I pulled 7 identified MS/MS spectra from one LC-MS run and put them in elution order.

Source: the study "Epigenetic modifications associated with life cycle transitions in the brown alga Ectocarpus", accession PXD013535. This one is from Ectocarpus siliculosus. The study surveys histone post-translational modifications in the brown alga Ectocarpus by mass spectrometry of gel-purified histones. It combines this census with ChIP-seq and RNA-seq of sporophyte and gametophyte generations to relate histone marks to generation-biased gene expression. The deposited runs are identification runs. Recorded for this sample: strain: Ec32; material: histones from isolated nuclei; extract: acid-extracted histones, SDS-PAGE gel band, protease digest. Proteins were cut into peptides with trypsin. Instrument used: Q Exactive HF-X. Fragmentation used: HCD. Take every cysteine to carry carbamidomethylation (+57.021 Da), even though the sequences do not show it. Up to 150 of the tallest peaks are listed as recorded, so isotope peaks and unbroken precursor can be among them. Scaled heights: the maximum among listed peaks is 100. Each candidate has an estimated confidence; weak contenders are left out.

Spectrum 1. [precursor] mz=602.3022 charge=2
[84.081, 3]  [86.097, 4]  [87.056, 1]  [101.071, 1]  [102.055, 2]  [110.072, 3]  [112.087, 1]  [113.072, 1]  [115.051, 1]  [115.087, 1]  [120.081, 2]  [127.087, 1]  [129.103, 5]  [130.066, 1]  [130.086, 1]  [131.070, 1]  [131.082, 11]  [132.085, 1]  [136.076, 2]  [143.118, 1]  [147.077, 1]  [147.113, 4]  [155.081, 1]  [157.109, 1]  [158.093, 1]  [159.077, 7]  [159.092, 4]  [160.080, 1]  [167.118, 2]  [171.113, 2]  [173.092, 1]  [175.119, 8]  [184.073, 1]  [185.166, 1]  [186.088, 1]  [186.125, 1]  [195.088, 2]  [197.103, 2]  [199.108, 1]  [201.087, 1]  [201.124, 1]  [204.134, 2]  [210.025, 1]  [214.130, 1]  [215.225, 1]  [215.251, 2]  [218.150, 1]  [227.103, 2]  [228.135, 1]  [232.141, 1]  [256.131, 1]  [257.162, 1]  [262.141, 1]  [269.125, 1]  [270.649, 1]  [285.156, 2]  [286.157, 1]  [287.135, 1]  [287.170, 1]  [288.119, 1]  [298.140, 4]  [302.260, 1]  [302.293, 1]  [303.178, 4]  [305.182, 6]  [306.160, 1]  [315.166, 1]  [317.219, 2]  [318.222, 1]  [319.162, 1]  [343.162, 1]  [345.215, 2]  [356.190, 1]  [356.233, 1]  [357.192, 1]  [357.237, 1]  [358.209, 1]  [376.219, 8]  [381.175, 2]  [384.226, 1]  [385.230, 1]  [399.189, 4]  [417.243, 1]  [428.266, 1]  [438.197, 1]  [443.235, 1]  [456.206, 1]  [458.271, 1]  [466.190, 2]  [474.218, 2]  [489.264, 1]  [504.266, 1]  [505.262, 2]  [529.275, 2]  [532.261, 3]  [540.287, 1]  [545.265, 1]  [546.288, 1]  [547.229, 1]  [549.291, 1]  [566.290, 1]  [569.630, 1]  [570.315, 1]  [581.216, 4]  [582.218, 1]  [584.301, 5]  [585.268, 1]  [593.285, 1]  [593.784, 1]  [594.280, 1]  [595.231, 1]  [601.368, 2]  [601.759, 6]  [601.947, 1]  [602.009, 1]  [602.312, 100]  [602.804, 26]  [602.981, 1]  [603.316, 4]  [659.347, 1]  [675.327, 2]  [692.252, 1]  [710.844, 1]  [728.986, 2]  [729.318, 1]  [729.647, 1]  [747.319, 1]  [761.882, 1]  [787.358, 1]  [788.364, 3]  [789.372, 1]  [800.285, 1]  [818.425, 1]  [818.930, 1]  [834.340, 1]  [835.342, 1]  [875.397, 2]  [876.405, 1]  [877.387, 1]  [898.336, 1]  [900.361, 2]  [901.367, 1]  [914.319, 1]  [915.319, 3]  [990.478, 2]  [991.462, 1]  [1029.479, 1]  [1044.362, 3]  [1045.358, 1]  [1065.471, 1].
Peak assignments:
175.119 → y1
417.243 → y3
546.288 → y4
675.327 → y5
877.387 → y7
990.478 → y8
214.130 → b2
529.275 → b5
787.358 → b7
1029.479 → b9
157.109 → y1-H2O
158.093 → y1-NH3
287.135 → y2-NH3
197.103 → b2-NH3
256.131 → b5-H2O^2+
593.285 → prec-H2O^2+
86.097 → immonium L/I
102.055 → immonium E
112.087 → immonium R-NH3
593.784 → prec-H2O^2+ iso1
Candidate: GRLSDEEIER
Confidence: 90%
Precursor error: +0.6 ppm | Bonds covered: 6 of 9 | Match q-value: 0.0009

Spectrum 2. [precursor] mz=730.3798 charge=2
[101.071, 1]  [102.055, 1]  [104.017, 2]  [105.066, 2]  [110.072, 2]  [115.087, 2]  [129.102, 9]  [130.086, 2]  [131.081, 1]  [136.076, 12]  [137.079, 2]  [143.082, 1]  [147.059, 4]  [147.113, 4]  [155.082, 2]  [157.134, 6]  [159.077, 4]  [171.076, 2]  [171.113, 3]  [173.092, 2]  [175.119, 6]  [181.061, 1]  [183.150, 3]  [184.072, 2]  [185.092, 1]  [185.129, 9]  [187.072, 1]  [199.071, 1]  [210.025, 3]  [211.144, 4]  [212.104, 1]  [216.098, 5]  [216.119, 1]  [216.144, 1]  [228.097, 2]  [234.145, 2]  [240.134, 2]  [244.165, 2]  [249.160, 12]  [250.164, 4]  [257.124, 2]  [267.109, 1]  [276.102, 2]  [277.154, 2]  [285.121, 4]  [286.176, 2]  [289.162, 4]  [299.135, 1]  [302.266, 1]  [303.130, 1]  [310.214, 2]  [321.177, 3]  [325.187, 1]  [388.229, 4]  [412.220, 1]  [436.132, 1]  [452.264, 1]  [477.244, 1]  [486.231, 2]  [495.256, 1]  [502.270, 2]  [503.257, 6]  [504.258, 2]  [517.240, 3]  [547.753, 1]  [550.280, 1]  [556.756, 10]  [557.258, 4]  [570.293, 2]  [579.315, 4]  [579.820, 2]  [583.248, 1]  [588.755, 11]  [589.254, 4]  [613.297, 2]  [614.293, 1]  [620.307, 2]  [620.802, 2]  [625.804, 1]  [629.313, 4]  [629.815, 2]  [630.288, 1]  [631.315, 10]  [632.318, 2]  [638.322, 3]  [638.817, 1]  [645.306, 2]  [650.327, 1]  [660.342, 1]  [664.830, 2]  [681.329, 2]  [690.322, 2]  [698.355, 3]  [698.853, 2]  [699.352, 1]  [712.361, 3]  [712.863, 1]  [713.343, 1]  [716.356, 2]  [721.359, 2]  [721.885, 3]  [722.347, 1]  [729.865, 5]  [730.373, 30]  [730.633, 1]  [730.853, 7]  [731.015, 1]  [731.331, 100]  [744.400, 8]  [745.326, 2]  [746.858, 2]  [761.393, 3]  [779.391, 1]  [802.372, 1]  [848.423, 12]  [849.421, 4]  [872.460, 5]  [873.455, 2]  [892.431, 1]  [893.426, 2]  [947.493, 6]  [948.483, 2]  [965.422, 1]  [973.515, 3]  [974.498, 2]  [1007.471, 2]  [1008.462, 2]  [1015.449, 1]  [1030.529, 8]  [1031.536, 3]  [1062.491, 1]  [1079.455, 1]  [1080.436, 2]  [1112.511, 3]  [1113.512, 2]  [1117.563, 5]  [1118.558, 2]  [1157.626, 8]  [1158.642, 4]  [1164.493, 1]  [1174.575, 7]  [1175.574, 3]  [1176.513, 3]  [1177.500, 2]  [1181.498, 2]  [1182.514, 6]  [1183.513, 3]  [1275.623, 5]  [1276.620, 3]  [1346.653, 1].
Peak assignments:
175.119 → y1
502.270 → y4
660.342 → y6
761.393 → y7
848.423 → y8
947.493 → y9
1157.626 → y11
579.315 → y11^2+
303.130 → b4
184.072 → b3-H2O
285.121 → b4-H2O
495.256 → b6-H2O
101.071 → immonium Q
579.820 → y11^2+ iso1
849.421 → y8 iso1
Candidate: GGSTPLVSTSAAQQR
Confidence: 99%
Precursor error: +1.6 ppm | Bonds covered: 7 of 14 | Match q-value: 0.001

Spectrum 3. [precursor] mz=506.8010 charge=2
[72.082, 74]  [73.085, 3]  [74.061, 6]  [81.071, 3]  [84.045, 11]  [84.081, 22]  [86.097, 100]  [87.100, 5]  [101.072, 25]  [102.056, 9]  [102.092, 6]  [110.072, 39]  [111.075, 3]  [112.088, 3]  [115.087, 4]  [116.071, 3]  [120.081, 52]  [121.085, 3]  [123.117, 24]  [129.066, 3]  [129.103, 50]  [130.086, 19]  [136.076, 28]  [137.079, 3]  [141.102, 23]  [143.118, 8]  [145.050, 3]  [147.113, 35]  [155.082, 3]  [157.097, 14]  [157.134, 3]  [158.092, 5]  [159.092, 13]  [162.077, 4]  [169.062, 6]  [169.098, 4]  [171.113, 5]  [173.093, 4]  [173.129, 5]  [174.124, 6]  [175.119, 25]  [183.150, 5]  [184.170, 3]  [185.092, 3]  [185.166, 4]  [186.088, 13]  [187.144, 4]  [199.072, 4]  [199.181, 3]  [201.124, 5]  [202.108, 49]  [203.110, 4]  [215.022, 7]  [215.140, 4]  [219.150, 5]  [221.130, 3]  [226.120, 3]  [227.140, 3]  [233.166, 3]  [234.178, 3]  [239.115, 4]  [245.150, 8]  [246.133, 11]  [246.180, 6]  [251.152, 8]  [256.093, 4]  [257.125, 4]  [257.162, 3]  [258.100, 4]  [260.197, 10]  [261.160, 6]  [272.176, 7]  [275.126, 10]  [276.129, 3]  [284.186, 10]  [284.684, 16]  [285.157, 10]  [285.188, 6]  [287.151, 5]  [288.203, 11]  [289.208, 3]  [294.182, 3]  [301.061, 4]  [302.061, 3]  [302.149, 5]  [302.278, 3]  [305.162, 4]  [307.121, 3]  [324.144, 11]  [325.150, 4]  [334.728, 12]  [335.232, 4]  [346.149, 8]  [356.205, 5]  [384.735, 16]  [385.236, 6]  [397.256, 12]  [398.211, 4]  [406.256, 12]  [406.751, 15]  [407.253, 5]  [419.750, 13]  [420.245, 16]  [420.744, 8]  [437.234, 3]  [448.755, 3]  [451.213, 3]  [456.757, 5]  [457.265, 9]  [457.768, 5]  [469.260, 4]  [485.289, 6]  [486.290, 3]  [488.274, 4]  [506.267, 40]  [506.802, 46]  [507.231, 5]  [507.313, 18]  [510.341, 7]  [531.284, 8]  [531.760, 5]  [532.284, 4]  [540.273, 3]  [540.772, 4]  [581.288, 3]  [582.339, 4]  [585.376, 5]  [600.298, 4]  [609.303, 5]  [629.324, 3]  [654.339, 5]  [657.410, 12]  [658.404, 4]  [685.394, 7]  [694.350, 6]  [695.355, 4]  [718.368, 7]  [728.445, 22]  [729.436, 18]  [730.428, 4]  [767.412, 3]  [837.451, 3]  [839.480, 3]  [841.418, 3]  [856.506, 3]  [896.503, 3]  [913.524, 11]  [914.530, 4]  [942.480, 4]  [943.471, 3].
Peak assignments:
147.113 → y1
260.197 → y2
397.256 → y3
510.341 → y4
657.410 → y5
728.445 → y6
856.506 → y7
913.524 → y8
457.265 → y8^2+
157.097 → b2
285.157 → b3
130.086 → y1-NH3
839.480 → y7-NH3
420.245 → y7-NH3^2+
896.503 → y8-NH3
448.755 → y8-NH3^2+
129.103 → a2
257.162 → a3
506.802 → prec^2+
158.092 → int GQ-CO
186.088 → int GQ
233.166 → int FL-CO
251.152 → int LH
257.125 → int GQA
261.160 → int FL
72.082 → immonium V
84.045 → immonium Q-NH3
84.081 → immonium K-NH3
86.097 → immonium L/I
101.072 → immonium Q
110.072 → immonium H
120.081 → immonium F
73.085 → immonium V iso1
87.100 → immonium L/I iso1
111.075 → immonium H iso1
121.085 → immonium F iso1
420.744 → y7-NH3^2+ iso1
457.768 → y8^2+ iso1
914.530 → y8 iso1
Candidate: VGQAFLHLK
Confidence: 99%
Precursor error: +0.9 ppm | Bonds covered: 8 of 8 | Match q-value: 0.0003

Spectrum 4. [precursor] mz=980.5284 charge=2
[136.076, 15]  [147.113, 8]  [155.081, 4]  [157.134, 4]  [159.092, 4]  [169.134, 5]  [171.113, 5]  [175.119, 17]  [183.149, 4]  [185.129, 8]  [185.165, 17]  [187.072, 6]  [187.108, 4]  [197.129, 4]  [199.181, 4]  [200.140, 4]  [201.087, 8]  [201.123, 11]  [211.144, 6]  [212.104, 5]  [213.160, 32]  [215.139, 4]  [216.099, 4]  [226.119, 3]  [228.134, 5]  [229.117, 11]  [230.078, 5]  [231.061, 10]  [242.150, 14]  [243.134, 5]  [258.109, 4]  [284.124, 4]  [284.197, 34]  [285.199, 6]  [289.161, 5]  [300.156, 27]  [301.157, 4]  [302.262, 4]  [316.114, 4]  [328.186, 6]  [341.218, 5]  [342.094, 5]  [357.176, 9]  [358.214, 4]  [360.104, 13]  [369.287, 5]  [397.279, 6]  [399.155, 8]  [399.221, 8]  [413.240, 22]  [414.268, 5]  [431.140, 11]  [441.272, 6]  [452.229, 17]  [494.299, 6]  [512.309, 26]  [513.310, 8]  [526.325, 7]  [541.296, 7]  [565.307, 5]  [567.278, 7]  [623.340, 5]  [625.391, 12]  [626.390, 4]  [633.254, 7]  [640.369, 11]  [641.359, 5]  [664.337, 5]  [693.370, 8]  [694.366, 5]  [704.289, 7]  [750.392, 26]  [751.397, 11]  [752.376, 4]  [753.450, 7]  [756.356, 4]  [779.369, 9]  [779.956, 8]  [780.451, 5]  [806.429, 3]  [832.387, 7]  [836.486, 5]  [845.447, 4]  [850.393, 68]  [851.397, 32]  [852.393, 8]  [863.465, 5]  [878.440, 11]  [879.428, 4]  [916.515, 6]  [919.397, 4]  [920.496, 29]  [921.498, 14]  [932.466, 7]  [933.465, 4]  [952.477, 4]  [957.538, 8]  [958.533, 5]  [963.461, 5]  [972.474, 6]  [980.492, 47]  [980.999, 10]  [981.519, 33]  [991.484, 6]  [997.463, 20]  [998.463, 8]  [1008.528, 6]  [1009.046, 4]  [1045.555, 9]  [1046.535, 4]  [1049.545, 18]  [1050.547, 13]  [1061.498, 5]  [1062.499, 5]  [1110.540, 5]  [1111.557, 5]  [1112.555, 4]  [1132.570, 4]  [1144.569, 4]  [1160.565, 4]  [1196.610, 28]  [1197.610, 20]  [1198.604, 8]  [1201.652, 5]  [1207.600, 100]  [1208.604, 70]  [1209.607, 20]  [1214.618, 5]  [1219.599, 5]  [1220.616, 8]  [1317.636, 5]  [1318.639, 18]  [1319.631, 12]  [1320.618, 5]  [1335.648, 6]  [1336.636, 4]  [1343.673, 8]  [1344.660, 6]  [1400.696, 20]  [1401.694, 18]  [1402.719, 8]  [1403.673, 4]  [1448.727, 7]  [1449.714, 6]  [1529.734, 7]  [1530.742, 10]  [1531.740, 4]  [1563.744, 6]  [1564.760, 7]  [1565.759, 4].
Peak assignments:
147.113 → y1
567.278 → y5
850.393 → y8
997.463 → y9
1110.540 → y10
1207.600 → y11
1335.648 → y12
1448.727 → y13
213.160 → b2
284.197 → b3
397.279 → b4
512.309 → b5
625.391 → b6
753.450 → b7
200.140 → y2-H2O
201.123 → y2-NH3
832.387 → y8-H2O
1317.636 → y12-H2O
1318.639 → y12-NH3
494.299 → b5-H2O
185.165 → a2
369.287 → a4
284.124 → int PGE
300.156 → int ALD
357.176 → int DLQ
358.214 → int PLF
413.240 → int LALD
633.254 → int PGEDYA
136.076 → immonium Y
285.199 → b3 iso1
301.157 → int ALD iso1
513.310 → b5 iso1
626.390 → b6 iso1
851.397 → y8 iso1
852.393 → y8 iso2
998.463 → y9 iso1
1208.604 → y11 iso1
1209.607 → y11 iso2
1319.631 → y12-NH3 iso1
Candidate: VLALDLQPLFPGEDYAAK
Confidence: 99%
Precursor error: +3.5 ppm | Bonds covered: 11 of 17 | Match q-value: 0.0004

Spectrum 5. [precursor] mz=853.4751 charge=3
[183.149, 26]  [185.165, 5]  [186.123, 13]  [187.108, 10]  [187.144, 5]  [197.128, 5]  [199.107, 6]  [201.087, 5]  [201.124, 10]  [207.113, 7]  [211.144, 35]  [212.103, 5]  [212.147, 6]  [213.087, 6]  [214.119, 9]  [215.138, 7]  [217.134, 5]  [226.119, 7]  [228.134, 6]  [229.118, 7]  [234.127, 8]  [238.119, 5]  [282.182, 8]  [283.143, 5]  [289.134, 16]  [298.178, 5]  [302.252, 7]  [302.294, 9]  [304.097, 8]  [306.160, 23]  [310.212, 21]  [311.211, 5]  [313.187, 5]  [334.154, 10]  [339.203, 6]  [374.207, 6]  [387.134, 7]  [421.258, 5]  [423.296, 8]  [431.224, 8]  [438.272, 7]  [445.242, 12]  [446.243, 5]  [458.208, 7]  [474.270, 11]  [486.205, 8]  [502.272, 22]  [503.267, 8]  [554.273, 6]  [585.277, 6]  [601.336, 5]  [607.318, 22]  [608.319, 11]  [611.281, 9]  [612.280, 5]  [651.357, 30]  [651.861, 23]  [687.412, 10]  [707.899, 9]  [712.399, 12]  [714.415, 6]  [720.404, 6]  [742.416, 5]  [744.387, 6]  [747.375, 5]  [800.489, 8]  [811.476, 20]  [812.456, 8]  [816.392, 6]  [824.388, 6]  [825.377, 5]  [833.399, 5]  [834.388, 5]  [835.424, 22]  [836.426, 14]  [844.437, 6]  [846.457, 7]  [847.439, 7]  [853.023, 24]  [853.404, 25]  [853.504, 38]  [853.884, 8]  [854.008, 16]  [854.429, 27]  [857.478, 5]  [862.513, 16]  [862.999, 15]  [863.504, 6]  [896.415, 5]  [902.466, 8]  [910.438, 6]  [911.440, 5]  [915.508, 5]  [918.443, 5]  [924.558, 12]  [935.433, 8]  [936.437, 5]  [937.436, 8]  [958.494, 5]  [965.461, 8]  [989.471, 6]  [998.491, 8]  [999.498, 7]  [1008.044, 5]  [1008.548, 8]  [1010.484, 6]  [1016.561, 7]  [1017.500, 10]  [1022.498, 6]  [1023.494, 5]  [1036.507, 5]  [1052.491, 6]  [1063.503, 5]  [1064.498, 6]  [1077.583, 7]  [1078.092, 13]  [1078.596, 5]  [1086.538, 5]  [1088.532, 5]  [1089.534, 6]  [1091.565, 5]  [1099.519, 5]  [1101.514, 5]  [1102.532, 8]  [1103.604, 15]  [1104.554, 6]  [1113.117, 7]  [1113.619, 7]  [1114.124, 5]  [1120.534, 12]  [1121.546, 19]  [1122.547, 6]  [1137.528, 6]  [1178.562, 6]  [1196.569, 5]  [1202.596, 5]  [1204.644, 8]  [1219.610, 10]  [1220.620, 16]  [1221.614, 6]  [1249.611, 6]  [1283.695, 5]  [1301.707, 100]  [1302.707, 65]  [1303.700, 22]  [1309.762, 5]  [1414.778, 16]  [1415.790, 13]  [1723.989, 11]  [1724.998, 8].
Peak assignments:
687.412 → y6
800.489 → y7
915.508 → y8
1016.561 → y9
1103.604 → y10
1204.644 → y11
1301.707 → y12
651.357 → y12^2+
1414.778 → y13
707.899 → y13^2+
1723.989 → y16
862.513 → y16^2+
1008.044 → y19^2+
1113.117 → y21^2+
742.416 → y21^3+
334.154 → b2
835.424 → b7
1283.695 → y12-H2O
306.160 → a2
226.119 → int GAP
282.182 → int APL
310.212 → int PLV
339.203 → int GAPL
374.207 → int PLY
423.296 → int PLVI
431.224 → int PLYG
651.861 → y12^2+ iso1
836.426 → b7 iso1
1008.548 → y19^2+ iso1
1113.619 → y21^2+ iso1
1114.124 → y21^2+ iso2
1302.707 → y12 iso1
1303.700 → y12 iso2
1415.790 → y13 iso1
1724.998 → y16 iso1
Candidate: WFPLYGAPLVIPTSTDIAEIAKR
Confidence: 90%
Precursor error: +3.5 ppm | Bonds covered: 11 of 22 | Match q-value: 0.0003

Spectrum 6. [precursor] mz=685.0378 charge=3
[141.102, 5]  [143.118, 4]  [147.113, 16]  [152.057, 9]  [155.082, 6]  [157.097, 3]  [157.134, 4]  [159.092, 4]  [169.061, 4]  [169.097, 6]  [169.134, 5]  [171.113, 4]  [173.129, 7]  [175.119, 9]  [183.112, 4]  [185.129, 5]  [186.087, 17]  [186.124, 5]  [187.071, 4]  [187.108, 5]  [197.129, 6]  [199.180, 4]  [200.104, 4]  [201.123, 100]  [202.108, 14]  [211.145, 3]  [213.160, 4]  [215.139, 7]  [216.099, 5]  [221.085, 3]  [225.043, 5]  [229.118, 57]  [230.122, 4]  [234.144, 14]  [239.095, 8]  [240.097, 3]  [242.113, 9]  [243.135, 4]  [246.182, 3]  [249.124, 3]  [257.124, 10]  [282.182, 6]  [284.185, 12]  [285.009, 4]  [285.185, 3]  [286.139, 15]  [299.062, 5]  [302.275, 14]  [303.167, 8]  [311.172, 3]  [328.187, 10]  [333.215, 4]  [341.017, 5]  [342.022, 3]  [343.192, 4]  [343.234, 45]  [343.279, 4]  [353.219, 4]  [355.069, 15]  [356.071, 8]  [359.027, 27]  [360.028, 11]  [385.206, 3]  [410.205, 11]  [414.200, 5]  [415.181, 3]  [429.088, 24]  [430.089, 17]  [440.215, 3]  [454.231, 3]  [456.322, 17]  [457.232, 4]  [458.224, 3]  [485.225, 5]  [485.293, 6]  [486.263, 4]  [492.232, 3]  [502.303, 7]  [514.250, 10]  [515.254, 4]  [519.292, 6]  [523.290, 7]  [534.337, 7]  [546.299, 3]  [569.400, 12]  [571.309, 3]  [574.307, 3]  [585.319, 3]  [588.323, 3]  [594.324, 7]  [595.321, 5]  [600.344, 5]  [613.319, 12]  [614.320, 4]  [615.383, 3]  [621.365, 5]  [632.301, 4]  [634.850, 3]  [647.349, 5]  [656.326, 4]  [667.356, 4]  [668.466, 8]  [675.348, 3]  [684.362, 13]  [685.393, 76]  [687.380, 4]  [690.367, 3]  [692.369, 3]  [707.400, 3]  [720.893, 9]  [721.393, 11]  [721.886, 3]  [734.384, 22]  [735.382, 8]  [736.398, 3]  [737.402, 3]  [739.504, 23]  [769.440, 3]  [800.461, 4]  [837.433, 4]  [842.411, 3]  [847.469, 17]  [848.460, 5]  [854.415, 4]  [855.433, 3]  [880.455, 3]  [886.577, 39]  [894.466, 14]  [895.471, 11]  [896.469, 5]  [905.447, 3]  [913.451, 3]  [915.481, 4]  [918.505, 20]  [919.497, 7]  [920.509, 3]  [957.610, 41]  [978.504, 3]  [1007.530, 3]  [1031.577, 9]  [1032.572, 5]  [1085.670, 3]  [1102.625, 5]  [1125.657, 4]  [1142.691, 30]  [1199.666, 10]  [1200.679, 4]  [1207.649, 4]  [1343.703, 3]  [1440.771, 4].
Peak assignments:
147.113 → y1
234.144 → y2
333.215 → y3
519.292 → y4
647.349 → y5
734.384 → y6
847.469 → y7
918.505 → y8
1031.577 → y9
1102.625 → y10
1199.666 → y11
600.344 → y11^2+
1440.771 → y14
720.893 → y14^2+
229.118 → b2
328.187 → b3
457.232 → b4
514.250 → b5
613.319 → b6
854.415 → b9
634.850 → y12-H2O^2+
692.369 → b7-H2O
201.123 → a2
242.113 → int PGS
282.182 → int PAL
311.172 → int GVPG
353.219 → int PALA
385.206 → int VEGV
410.205 → int PGSPA
523.290 → int PGSPAL
159.092 → immonium W
230.122 → b2 iso1
515.254 → b5 iso1
614.320 → b6 iso1
721.393 → y14^2+ iso1
735.382 → y6 iso1
1032.572 → y9 iso1
1200.679 → y11 iso1
Candidate: DLVEGVPGSPALALSQWVSK
Confidence: 99%
Precursor error: +1.2 ppm | Bonds covered: 16 of 19 | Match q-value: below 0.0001
Apparently also in the isolation window: DIGQAFAVLLPVK, 2+, precursor 685.91. Ions: y2 246.182, b3 286.139, y3 343.234, b4 414.200, y4 456.322, y5 569.400, b6 632.301, y6 668.466, y7 739.504, y8 886.577, y9 957.610, y10 1085.670, y11 1142.691

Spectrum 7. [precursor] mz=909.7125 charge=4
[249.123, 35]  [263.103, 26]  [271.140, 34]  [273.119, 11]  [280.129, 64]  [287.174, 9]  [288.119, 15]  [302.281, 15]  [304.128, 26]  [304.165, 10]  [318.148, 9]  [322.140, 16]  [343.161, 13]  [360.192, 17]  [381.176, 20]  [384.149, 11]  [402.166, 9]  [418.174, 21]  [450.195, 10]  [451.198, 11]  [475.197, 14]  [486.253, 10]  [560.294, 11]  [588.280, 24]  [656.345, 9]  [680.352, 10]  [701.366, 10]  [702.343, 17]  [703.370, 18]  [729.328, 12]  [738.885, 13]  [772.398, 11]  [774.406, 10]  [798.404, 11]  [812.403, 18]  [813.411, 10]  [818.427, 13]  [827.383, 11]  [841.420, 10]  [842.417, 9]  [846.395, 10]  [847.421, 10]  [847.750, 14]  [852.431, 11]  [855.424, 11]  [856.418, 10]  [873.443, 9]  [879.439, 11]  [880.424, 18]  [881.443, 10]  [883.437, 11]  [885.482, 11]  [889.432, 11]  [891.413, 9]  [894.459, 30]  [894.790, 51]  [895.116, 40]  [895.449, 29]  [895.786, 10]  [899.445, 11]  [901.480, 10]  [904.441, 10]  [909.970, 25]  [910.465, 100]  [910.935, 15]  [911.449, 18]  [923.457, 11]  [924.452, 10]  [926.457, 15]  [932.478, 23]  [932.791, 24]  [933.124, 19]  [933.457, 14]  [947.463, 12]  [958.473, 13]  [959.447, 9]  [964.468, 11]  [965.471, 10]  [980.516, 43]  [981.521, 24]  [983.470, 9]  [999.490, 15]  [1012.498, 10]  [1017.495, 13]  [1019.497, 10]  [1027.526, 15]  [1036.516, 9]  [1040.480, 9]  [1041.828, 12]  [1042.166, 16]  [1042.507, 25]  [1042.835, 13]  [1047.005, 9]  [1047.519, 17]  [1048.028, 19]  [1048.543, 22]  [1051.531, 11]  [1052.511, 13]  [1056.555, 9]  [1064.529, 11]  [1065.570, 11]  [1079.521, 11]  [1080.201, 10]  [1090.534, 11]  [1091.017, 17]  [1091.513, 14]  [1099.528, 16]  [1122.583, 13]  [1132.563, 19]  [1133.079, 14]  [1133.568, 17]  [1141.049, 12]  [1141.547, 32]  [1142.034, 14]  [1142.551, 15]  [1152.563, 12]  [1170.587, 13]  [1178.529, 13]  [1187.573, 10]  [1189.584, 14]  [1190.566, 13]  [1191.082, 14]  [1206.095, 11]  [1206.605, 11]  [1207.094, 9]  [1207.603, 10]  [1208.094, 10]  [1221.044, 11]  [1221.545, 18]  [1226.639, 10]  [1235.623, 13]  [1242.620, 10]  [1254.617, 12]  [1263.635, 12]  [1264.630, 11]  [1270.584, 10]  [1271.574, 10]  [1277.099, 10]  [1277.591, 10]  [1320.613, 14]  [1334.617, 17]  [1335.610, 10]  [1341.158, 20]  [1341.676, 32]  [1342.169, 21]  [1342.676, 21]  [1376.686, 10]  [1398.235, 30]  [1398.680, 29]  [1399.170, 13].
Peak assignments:
280.129 → y2
381.176 → y3
729.328 → y7
271.140 → b3
418.174 → b4
475.197 → b5
588.280 → b6
701.366 → b7
772.398 → b8
885.482 → b9
926.457 → b17^2+
1226.639 → b22^2+
1341.158 → b24^2+
894.459 → b24^3+
263.103 → y2-NH3
1052.511 → y10-H2O
999.490 → b10-NH3
1235.623 → b12-NH3
304.128 → int GYT-H2O
318.148 → int M[Oxidation]GI
322.140 → int GYT
343.161 → int IND
360.192 → int PYV
702.343 → int PYVIND
894.790 → b24^3+ iso1
Candidate: AAQM[Oxidation]GILALMVHEELNNKPYVINDLLGAGYTFN
Confidence: 90%
Precursor error: +1.2 ppm | Bonds covered: 13 of 32 | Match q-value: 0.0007